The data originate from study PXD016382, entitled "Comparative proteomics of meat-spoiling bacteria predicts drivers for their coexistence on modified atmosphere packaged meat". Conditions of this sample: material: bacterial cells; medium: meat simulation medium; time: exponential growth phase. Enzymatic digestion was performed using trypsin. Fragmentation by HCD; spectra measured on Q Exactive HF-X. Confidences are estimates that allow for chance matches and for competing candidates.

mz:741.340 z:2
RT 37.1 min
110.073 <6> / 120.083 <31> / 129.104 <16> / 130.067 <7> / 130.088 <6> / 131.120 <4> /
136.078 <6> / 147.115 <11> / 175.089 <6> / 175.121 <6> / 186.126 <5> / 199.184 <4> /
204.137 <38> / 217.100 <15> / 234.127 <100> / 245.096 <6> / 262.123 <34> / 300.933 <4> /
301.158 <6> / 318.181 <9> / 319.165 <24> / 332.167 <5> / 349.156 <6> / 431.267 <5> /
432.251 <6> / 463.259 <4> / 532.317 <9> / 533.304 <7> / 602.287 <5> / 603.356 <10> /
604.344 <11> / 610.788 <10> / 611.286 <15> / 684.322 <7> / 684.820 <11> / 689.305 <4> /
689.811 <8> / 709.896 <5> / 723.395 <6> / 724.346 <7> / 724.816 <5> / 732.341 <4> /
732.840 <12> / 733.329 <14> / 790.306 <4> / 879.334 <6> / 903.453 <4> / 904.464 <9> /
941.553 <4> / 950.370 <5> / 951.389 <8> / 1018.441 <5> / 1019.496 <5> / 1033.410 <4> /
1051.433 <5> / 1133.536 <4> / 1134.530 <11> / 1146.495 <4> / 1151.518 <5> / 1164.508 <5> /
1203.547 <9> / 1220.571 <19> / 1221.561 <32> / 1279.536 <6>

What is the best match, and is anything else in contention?
NFSDDYHATLNGK (0.90)

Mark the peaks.
110.07 H immonium, 120.08 F immonium, 129.10 y1-H2O, 130.09 y1-NH3, 136.08 Y immonium, 147.12 y1, 186.13 y2-H2O, 204.14 y2, 234.13 a2, 245.10 b2-NH3, 262.12 b2, 301.16 y3-NH3, 318.18 y3, 349.16 b3, 431.27 y4, 532.32 y5, 603.36 y6, 610.79 y11²⁺, 684.32 y12²⁺, 684.82 y12²⁺ isotope, 723.40 y7-NH3, 732.34 p-H2O²⁺, 732.84 p-NH3²⁺, 879.33 b7, 950.37 b8, 1033.41 b9-H2O, 1051.43 b9, 1133.54 y10, 1146.50 b10-H2O, 1164.51 b10, 1203.55 y11-NH3, 1220.57 y11

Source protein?
Thiol reductant ABC exporter subunit CydD (cydD, A0AB35G0I5, Leuconostoc gelidum), residues 289 to 301 (shared; other genes: 2).